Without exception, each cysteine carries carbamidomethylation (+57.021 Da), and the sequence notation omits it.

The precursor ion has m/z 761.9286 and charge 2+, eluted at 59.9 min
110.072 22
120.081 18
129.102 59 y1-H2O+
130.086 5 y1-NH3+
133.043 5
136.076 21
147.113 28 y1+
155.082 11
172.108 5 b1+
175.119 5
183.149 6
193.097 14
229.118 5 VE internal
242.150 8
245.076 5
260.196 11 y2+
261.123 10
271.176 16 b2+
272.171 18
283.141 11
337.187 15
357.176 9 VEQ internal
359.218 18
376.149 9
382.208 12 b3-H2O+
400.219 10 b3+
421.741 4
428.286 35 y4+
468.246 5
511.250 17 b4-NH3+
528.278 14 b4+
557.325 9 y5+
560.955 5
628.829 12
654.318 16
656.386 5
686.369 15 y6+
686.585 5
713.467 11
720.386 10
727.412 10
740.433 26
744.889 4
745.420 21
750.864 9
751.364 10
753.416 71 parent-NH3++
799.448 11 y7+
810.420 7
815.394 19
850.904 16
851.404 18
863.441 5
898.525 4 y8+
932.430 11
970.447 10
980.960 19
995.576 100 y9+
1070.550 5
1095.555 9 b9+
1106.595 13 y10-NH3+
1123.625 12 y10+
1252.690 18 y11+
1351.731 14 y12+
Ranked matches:
- (carb)-KVEQPVIEEPALK | 99%
Monoisotopic mass: 1521.8403 Da
Matched intensity: 52%
Source protein: Lysine-rich nucleolar protein 1 (KNOP1, Q1ED39)
Organism: Homo sapiens
Measured neutral mass: 1521.843 Da

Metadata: Sample from Homo sapiens. Sample details: strain: U2OS; treatment: untreated; time: 0 h; extract: His10-SUMO-2 conjugate purification (denaturing). Proteolytic enzyme: trypsin. The fragments were produced by HCD.